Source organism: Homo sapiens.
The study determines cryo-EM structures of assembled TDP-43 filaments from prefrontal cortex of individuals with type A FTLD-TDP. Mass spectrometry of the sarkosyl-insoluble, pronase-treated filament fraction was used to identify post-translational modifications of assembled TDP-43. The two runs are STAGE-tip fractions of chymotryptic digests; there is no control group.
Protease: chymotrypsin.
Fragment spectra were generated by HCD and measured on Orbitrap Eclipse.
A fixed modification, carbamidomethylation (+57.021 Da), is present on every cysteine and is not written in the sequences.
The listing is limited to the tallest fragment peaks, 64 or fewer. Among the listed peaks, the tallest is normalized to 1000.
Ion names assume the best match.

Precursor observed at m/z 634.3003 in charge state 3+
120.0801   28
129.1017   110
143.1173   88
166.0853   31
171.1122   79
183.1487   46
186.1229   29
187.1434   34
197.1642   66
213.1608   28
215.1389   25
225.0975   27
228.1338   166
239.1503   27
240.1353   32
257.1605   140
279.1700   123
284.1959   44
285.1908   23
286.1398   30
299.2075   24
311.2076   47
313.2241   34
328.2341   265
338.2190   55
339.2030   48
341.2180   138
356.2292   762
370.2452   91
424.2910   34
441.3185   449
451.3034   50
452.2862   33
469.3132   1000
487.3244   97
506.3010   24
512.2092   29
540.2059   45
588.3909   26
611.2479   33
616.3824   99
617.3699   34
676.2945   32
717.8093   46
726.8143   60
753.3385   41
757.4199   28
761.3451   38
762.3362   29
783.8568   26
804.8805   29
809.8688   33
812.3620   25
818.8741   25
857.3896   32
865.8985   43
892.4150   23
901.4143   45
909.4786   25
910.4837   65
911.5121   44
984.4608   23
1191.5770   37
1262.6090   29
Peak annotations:
166.0853  y1+ +F
279.1700  y2+ +L
1191.5770  y10+
1262.6090  y11+ +A
865.8985  y15++
901.4143  y16++ +A
171.1122  b2+ +VA
286.1398  b3+ +D
761.3451  b14++
857.3896  y15-NH3++
892.4150  y16-H2O++
143.1173  a2+
120.0801  F immonium
Ranking:
* VADESHAGCEKSLHTLF (90%)
PTMs: only the fixed ones
Molecular formula: C81H125N23O28S
From protein: Albumin (ALB, P02769)
Organism: Bos taurus
Precursor neutral mass: 1899.879 Da
Termini: one end was not made by the enzyme
Order taken from the database: E4-H6, G8-H14